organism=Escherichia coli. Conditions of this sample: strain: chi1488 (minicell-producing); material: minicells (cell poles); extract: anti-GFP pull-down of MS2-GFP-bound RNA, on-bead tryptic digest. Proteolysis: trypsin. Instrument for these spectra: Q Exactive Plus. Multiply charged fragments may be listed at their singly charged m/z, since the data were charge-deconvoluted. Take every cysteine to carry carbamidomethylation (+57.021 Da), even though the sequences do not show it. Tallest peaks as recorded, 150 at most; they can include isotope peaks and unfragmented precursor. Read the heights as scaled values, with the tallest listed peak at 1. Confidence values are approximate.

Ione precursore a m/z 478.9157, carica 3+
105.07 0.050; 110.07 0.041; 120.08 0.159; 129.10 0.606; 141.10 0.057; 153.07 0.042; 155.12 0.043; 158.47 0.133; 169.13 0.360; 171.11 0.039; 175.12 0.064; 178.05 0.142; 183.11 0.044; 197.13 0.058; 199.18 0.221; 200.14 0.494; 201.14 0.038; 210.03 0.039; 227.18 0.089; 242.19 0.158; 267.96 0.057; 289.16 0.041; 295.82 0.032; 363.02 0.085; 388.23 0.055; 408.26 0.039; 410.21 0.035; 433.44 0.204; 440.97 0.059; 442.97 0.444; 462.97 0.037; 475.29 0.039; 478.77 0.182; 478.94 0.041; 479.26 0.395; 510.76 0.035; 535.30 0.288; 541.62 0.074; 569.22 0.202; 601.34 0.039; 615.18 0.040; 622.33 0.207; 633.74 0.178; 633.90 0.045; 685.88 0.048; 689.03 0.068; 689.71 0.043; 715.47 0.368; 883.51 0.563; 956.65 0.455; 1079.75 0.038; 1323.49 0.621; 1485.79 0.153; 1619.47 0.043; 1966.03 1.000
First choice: LLENGANTSFVNR [0.90]
Modified residues: none
Calculated monoisotopic mass: 1433.7263 Da
Mass error: -0.7 ppm
Explained intensity: 13%
Backbone bonds with an ion: 6 of 12
From protein: Bifunctional protein PutA (putA, P09546)
Neutral mass: 1433.725 Da
Stretches of unproven order: E3-T8
Annotated peaks:
  175.12 y1
  289.16 y2
  388.23 y3
  535.30 y4
  622.33 y5
  227.18 b2
  410.21 y7-H2O^2
  199.18 a2
  120.08 Imm-F